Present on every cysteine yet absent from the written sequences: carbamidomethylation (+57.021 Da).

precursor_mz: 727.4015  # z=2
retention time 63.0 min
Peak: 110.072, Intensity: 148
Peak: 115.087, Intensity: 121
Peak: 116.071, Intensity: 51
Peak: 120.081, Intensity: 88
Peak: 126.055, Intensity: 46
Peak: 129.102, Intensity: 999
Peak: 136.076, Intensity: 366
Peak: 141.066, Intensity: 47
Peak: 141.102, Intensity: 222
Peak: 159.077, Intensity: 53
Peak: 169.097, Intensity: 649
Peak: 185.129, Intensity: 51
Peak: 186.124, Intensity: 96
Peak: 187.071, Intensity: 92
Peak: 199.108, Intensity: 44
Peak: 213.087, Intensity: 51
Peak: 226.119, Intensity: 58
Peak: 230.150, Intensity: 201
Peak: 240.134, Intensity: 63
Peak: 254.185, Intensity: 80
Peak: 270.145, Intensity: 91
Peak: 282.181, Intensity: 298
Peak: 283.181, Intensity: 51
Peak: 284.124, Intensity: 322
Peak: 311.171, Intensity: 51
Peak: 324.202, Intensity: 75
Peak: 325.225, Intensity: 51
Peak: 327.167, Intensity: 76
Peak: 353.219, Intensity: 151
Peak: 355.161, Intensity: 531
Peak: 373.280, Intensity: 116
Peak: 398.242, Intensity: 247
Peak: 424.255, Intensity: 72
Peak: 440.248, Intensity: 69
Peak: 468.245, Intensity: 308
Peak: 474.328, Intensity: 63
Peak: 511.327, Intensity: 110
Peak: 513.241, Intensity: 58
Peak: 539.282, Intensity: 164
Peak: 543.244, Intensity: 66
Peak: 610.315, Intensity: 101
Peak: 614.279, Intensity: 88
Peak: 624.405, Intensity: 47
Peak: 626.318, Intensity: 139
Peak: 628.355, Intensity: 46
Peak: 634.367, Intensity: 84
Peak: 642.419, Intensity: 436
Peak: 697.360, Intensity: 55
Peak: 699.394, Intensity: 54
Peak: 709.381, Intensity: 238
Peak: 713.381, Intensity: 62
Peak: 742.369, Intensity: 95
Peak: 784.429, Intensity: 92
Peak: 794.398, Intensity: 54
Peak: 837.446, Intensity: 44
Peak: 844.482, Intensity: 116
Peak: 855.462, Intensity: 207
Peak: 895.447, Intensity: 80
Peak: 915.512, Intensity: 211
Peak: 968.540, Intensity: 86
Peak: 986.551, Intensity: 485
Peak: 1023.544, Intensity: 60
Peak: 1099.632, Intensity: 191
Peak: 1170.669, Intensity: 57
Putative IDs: {"ADPAIAASDPATKLL": 0.99}
Mods: none
Error: +4.2 ppm
Explained intensity: 48%
Bonds covered: 9 of 14
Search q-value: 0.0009
From protein: A-kinase anchor protein 12 (AKAP12, Q02952)
Position in protein: 42-56
Species: Homo sapiens
Measured neutral mass: 1452.788 Da
Peak annotations:
355.161	b4
986.551	y10
642.419	y6
284.124	b3
468.245	b5
282.181	internal-PAI
398.242	internal-PATK
915.512	y9
1099.632	y11
539.282	b6
353.219	internal-PAIA
844.482	y8
373.280	y3
511.327	internal-PATKL
610.315	b7
187.071	b2
270.145	internal-PAT
968.540	y10-H2O
634.367	y13^2
327.167	a4
424.255	internal-PAIAA
440.248	a5
474.328	y4
1170.669	y12
159.077	a2
624.405	y6-H2O

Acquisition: Sample species: Homo sapiens. The study asks how the H3K27M histone mutation shapes HLA class I peptide presentation in paediatric diffuse midline glioma. Patient-derived H3K27M-mutant cell lines and isogenic lines with the mutant allele knocked out were profiled by immunopeptidomics, basal and after IFN-gamma stimulation. This subset holds the untreated BT245 parental and knockout samples, each as two acetonitrile fraction pools. Sample conditions: strain: BT245; material: cells; genotype: H3K27M knockout (mutant H3F3A allele disrupted); health: diffuse midline glioma, H3K27-altered; treatment: untreated; medium: tumour stem medium; extract: HLA class I immunoprecipitation (W6/32). The peptides were analyzed without enzymatic digestion. Spectra were recorded on Orbitrap Exploris 480 using HCD fragmentation.